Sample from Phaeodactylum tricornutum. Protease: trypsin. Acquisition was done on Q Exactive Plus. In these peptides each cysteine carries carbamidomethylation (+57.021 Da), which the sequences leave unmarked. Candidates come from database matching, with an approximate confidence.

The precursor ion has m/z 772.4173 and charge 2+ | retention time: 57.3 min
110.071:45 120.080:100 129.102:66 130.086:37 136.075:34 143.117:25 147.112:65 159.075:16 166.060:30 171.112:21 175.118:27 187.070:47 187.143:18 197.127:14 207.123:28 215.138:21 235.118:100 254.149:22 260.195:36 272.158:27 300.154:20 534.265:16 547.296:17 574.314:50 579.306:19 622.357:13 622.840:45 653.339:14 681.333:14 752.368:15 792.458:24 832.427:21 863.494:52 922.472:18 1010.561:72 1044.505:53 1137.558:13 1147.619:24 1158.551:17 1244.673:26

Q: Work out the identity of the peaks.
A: 110.071 = Imm-H; 120.080 = Imm-F; 129.102 = y1-H2O; 130.086 = y1-NH3; 143.117 = internal-GI-CO; 147.112 = y1; 159.075 = a2; 171.112 = internal-GI; 187.070 = b2; 207.123 = internal-PH-CO; 235.118 = internal-PH; 260.195 = y2; 272.158 = a3; 300.154 = b3; 534.265 = b5; 574.314 = y10²⁺; 622.357 = y5; 622.840 = y11²⁺; 653.339 = a6; 681.333 = b6; 752.368 = b7; 792.458 = y7; 863.494 = y8; 922.472 = b9; 1010.561 = y9; 1137.558 = b11; 1147.619 = y10; 1244.673 = y11

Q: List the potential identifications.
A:
* GELPHFAGINTFLK: 0.99

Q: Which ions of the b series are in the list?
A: b2, b3, b5, b6, b7, b9 and b11.

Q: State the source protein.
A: Agmatinase (PTTT1_LOCUS35027, A0A8J9X984), residues 38 to 51.